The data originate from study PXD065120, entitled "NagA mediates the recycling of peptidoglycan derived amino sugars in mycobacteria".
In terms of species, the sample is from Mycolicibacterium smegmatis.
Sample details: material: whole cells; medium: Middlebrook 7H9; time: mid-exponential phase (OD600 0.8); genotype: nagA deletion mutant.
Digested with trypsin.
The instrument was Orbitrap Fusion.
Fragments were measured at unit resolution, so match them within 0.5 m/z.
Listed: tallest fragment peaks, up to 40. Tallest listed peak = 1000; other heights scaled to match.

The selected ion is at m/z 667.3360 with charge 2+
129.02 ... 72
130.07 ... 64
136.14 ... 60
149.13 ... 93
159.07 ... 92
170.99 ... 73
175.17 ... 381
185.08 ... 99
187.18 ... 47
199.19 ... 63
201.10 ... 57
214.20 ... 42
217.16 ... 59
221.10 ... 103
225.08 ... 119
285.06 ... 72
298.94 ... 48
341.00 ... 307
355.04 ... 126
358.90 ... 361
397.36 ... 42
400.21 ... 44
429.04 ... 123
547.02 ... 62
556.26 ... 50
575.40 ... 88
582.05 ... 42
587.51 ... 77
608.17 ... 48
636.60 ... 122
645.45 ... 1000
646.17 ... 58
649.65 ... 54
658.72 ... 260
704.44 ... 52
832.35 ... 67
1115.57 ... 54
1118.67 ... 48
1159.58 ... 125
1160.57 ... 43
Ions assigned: 159.07 W immonium; 175.17 y1; 199.19 b2; 575.40 y4; 704.44 y5; 832.35 y6; 1118.67 y8-NH3; 1159.58 b9; 1160.57 b9 isotope
Suggested sequence: TPFRQEVWDR [very strong]
Calculated mass: 1332.6575 Da
Mass error: -0.0 ppm
Matched intensity: 20%
Bond coverage: 5 of 9
Order not shown by the fragments: T1-P2, F3-R4, V7-D9